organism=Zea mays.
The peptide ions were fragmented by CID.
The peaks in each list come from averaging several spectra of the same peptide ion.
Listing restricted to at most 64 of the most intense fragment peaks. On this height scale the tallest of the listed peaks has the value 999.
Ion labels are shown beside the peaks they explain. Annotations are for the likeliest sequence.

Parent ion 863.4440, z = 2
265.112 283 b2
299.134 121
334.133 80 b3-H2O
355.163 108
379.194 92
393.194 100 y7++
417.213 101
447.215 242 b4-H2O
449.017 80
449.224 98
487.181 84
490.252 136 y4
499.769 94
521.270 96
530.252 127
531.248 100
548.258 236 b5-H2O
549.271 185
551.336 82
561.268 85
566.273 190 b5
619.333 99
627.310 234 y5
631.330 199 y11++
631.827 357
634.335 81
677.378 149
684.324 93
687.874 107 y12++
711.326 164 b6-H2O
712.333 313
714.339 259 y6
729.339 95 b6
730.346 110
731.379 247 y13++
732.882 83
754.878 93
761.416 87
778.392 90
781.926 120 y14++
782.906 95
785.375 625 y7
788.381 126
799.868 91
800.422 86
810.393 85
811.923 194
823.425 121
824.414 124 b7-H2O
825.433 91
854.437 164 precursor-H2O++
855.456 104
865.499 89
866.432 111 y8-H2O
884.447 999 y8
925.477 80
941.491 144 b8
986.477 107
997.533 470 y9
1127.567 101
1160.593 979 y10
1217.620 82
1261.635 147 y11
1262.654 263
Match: YTSLTYLVASHSLDR
Match confidence: 99%
Not ruled out: -
Elemental formula: C77H120N20O25
Share of listed intensity explained: 58%
Bonds covered: 11 of 14
Stretches of unproven order: S12-R15